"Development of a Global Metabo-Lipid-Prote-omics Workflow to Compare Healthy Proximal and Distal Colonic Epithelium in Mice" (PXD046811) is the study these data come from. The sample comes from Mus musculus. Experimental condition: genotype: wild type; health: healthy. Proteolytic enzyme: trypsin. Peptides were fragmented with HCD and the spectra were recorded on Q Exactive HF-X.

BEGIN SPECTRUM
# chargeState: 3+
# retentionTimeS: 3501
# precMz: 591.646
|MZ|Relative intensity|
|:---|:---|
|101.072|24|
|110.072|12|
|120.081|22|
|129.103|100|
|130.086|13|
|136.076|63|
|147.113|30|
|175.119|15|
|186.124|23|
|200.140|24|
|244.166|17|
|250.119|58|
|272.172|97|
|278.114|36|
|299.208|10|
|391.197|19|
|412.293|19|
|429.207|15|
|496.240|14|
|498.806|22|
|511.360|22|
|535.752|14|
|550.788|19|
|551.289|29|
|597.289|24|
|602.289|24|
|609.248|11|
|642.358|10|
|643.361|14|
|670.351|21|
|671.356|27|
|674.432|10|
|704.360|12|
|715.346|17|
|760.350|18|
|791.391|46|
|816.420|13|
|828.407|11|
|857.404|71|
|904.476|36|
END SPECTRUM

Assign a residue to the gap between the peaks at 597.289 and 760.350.
Between the peaks lies a gap of 163.061, matching tyrosine (Y), for which the residue mass is 163.063.

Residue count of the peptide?
Residue count: 15.

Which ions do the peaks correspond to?
129.103: y1-H2O
857.404: y7
136.076: imm. Y
147.113: y1
597.289: y5
101.072: imm. Q
186.124: b2
511.360: b5
412.293: b4
760.350: y6
429.207: y7++
496.240: y4
130.086: y1-NH3
299.208: b3

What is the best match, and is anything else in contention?
GKIIVYNQPYTGYEK [0.99]

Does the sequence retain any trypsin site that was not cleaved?
1 in total, after K2.